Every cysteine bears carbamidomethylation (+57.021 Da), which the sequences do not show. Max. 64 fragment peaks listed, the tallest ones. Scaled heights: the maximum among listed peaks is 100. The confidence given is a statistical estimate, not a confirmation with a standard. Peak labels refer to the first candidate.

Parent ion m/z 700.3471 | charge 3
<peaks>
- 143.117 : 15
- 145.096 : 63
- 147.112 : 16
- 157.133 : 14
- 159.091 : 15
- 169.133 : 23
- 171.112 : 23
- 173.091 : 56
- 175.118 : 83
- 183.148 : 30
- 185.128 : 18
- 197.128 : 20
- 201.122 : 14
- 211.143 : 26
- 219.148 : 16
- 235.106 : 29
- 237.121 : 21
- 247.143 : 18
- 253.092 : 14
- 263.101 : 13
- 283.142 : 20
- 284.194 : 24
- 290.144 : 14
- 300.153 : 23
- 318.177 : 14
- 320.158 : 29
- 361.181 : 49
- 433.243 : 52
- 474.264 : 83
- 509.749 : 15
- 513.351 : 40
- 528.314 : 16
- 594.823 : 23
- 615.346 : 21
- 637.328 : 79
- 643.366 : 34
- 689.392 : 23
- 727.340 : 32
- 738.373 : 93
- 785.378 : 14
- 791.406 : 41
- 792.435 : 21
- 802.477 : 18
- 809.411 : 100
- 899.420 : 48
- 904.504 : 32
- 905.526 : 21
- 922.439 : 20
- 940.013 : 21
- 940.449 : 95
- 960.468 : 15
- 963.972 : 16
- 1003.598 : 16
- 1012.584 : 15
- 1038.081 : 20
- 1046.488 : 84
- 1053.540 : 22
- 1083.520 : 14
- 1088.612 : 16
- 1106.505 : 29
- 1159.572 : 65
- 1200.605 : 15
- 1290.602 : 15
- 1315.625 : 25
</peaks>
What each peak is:
175.118	y1
290.144	y2
361.181	y3
474.264	y4
637.328	y5
738.373	y6
809.411	y7
940.449	y8
1053.540	y9
1200.605	y10
1315.625	y11
963.972	y16^2+
173.091	b2
320.158	b3
899.420	b8
1046.488	b9
1159.572	b10
1290.602	b11
791.406	y7-18
922.439	y8-18
145.096	a2
157.133	LA-28 internal
185.128	LA internal
219.148	FV-28 internal
235.106	DF-28 internal
247.143	FV internal
253.092	HD internal
263.101	DF internal
300.153	LAD internal
318.177	AFV internal
Peptide: TAFVVEHDFIMATYLADR (prob. 0.99)
Formula: C96H143N23O28S; Share of listed intensity explained: 62%; From protein: ATP-binding cassette sub-family E member 1 (ABCE1, P61221); Protein positions: 514-531; Neutral mass: 2098.019 Da

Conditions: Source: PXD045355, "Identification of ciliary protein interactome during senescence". The biological source of the sample is Homo sapiens. Proximity biotinylation (FBF1-BirA or CENEXIN1-APEX2), streptavidin pull-down; BirA samples by SDS-PAGE whole-lane in-gel trypsin digestion, APEX2 samples by on-bead digestion; label-free LC-MS/MS on Q Exactive. Recorded for this sample: strain: RPTEC/TERT1; material: renal proximal tubular epithelial cells; genotype: APEX2 only; extract: streptavidin enrichment of biotinylated proteins. The peptides result from digestion with trypsin. The instrument was Q Exactive.